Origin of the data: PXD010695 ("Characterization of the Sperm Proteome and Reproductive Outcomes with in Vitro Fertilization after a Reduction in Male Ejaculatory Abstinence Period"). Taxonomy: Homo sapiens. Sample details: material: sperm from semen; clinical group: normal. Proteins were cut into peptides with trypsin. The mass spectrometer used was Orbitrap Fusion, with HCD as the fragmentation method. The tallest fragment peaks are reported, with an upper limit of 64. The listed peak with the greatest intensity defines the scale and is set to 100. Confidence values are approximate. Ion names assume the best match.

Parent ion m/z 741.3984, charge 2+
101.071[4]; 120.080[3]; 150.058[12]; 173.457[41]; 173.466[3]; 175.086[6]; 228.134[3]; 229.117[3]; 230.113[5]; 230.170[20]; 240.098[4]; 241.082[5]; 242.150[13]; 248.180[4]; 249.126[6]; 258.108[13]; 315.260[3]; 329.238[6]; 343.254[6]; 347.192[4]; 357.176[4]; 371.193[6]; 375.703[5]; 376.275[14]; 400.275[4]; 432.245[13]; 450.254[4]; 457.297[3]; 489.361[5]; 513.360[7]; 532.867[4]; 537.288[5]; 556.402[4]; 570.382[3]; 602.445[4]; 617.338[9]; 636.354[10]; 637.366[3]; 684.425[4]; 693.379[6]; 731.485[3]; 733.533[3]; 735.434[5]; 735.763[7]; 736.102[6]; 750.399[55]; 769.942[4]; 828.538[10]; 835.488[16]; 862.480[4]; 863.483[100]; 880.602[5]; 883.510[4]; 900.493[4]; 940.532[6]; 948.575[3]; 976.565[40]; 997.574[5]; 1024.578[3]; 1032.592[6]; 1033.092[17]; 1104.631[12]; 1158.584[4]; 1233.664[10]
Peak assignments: 150.058 y1 | 249.126 y2 | 450.254 b2 | 537.288 b3 | 636.354 b4 | 693.379 b5 | 750.399 b6 | 863.483 b7 | 976.565 b8 | 1104.631 b9 | 1233.664 b10 | 432.245 b2-18 | 835.488 a7 | 948.575 a8 | 228.134 int GGL | 229.117 int EV | 230.113 int QE-28 | 240.098 int QE-18 | 242.150 int LQ | 258.108 int QE | 357.176 int QEV | 371.193 int LQE | 101.071 imm Q | 230.170 whole tag
Best match: [TMT6plex]-GYSVGGLLQEVM
Confidence: firm
Alternatives: -
Molecular formula: C63[13C]4H109N14[15N]O20S
Matched intensity: 60%
Bonds covered: 10 of 11
From protein: A-kinase anchor protein 4 (AKAP4, Q5JQC9)
Residues: 815-826
Taxon: Homo sapiens
Observed mass: 1480.782 Da